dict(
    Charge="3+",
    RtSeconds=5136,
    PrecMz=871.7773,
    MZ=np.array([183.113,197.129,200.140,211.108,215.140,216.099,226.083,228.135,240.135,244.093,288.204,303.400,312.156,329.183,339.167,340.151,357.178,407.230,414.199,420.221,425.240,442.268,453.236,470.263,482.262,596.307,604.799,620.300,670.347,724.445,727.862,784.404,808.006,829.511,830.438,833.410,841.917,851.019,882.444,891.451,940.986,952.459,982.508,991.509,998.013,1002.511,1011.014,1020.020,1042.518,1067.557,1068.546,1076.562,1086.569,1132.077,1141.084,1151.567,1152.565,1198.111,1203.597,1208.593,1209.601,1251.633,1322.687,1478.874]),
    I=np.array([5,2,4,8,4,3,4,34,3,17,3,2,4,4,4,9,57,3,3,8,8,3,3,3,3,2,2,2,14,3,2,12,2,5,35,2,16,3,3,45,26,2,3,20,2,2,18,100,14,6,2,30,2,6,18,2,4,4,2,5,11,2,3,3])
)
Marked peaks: no assignments
Interpretation: not identified

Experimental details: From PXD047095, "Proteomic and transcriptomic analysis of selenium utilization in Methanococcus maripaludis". Derived from Methanococcus maripaludis. Conditions of this sample: strain: JJ (DSM 2067); genome: CP026606; material: cells; medium: McSe medium. Proteolysis was carried out with trypsin. Instrument: Q Exactive, HCD.